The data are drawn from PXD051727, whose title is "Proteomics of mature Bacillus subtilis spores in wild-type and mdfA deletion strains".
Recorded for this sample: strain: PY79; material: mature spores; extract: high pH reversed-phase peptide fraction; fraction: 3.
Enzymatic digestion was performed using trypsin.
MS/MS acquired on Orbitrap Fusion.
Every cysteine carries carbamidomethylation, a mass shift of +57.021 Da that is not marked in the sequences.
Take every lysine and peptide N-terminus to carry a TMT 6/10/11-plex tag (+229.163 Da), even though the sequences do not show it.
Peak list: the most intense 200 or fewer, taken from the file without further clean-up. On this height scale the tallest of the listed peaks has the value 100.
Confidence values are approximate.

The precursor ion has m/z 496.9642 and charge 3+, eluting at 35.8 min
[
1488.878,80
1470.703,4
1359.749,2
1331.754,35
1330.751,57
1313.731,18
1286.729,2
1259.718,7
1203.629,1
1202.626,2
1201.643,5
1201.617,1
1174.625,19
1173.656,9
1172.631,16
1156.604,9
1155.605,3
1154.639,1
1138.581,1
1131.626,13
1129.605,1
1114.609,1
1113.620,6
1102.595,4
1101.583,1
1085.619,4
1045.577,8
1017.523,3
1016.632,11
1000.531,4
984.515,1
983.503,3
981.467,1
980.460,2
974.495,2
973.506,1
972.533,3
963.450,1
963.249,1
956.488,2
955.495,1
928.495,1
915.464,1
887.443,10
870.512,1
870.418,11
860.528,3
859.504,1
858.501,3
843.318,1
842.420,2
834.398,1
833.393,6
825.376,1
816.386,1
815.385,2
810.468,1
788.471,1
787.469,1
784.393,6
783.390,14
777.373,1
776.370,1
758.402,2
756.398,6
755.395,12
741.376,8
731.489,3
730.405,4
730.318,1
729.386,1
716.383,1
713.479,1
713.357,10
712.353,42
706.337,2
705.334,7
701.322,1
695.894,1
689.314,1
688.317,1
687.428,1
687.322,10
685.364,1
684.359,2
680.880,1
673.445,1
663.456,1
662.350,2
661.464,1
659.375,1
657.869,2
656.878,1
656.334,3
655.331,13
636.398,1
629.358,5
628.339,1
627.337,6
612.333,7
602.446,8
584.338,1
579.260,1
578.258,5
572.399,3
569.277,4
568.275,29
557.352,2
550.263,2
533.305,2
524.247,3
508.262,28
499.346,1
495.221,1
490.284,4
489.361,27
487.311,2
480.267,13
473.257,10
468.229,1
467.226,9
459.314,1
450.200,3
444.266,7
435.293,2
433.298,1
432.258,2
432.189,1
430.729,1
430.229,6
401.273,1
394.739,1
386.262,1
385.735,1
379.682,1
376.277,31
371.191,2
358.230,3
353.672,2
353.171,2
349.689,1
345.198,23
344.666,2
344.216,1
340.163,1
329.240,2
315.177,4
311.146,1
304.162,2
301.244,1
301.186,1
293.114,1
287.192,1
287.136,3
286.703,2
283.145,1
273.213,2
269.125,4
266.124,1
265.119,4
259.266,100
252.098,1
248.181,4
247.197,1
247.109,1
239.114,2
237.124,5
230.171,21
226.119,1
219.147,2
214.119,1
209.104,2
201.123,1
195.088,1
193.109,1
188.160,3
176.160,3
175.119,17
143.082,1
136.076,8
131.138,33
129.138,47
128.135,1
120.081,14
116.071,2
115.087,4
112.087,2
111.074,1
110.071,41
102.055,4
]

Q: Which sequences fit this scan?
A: GADREELLK (secure, 99%)

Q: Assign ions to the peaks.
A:
  376.277 y1
  489.361 y2
  602.446 y3
  731.489 y4
  860.528 y5
  1016.632 y6
  287.192 b1
  358.230 b2
  473.257 b3
  629.358 b4
  758.402 b5
  887.443 b6
  1000.531 b7
  1113.620 b8
  713.479 y4-H2O
  612.333 b4-NH3
  741.376 b5-NH3
  371.191 b5-NH3^2
  870.418 b6-NH3
  983.503 b7-NH3
  730.405 a5
  972.533 a7
  1085.619 a8
  1488.878 precursor
  102.055 imm. E
  112.087 imm. R-NH3
  230.171 tag ion
  128.135 tag reporter
  129.138 tag reporter
  131.138 tag reporter
  984.515 b7-NH3+i
Probably co-isolated: DYFGAHTYER [z=3] - y1 175.119, y2 304.162, y3 467.226, b2 508.262, y4 568.275, b3 655.331, y5 705.334, b4 712.353, y6 776.370, b5 783.390, y7 833.393, y8 980.460